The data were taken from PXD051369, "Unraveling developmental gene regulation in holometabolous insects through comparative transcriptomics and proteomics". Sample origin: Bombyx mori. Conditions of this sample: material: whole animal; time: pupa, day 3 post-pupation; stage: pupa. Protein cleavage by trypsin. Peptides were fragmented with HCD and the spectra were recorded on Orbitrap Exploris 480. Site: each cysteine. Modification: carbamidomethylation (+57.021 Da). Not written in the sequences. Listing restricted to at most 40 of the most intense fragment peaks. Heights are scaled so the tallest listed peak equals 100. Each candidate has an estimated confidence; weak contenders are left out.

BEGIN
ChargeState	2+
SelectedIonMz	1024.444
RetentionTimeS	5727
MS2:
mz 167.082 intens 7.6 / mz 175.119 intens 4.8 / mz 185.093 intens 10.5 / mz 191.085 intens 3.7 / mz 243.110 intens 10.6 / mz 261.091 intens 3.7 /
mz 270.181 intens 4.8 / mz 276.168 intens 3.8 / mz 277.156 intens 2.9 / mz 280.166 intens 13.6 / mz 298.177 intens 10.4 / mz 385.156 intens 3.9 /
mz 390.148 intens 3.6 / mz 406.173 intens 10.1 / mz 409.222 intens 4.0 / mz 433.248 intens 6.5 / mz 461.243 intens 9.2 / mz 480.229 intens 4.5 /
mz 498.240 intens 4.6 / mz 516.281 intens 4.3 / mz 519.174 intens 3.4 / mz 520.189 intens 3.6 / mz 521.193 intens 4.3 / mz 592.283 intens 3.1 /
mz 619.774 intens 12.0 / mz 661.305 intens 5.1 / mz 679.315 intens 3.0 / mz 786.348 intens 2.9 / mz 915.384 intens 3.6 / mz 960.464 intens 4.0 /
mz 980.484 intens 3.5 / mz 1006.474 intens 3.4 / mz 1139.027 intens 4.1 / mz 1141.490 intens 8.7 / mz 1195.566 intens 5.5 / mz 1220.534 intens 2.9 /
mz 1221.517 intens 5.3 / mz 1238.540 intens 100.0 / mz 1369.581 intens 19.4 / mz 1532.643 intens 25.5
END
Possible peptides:
1. SMPSIYMPPEEMYSETR (0.98)
PTMs: none | Molecular formula: C88H134N20O30S3 | Source protein: Perilipin (692833, Q2F665) | Organism: Bombyx mori | Measured neutral mass: 2046.873 Da
Matched peaks: 1238.540 y10; 1532.643 y12; 1369.581 y11; 280.166 PSI-H2O internal; 619.774 y10^2; 185.093 PS internal; 298.177 PSI internal; 461.243 PSIY internal; 1141.490 y9; 167.082 PS-H2O internal; 1221.517 y10-NH3; 661.305 b6-H2O; 175.119 y1; 498.240 b5-H2O; 385.156 b4-H2O; 276.168 y2; 261.091 EM internal; 191.085 a2; 915.384 y7; 592.283 PSIYM internal; 679.315 b6; 786.348 y6; 1220.534 y10-H2O; 277.156 IY internal